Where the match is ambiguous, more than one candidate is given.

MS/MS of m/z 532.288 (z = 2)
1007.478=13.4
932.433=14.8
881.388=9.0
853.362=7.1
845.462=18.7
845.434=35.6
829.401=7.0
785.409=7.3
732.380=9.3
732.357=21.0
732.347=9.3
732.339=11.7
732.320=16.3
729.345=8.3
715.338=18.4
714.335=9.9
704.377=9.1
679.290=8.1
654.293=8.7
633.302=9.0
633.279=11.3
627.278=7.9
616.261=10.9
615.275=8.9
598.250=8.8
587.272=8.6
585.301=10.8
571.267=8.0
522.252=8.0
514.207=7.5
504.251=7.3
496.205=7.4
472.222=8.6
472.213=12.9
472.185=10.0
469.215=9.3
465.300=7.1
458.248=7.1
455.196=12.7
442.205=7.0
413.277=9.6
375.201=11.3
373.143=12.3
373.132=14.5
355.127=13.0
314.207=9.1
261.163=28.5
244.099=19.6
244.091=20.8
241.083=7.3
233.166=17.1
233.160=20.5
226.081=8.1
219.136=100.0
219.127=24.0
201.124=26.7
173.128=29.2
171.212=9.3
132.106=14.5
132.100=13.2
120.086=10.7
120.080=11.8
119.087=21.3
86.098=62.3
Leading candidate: FLNEEVLSL
Reliability: secure, 98%
Intensity explained: 50% | Bonds covered: 7 of 8 | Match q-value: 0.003 | Protein: Protein FAM199X (FAM199X, Q6PEV8) | Organism: Homo sapiens | Measured neutral mass: 1062.561 Da | Residues whose order the peaks leave open: F1-L2
Ion assignments:
| m/z | ion |
|---|---|
| 219.136 | y2+ |
| 86.098 | imm L/I |
| 845.434 | b7+ |
| 261.163 | b2+ |
| 201.124 | y2-H2O+ |
| 732.357 | b6+ |
| 244.091 | int NE |
| 715.338 | b6-NH3+ |
| 233.166 | a2+ |
| 373.132 | int NEE |
| 132.100 | y1+ |
| 355.127 | int NEE-H2O |
| 120.080 | imm F |
| 375.201 | b3+ |
| 633.279 | b5+ |
| 616.261 | b5-NH3+ |
| 714.335 | b6-H2O+ |
| 413.277 | y4-H2O+ |
| 314.207 | y3-H2O+ |
| 615.275 | b5-H2O+ |
| 226.081 | int NE-H2O |
| 785.409 | y7-H2O+ |
| 504.251 | b4+ |

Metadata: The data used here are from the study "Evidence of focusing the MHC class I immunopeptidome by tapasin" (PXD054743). The biological source of the sample is Homo sapiens. Sample details: strain: LCL 721.220; material: B-lymphoblast cell line; genotype: HLA-B*44:05 with tapasin; extract: MHC class I immunoaffinity purified peptides, acid eluted; fraction: 1. No enzymatic digestion preceded the measurement of these peptides. The mass spectrometer used for acquisition was TripleTOF 5600.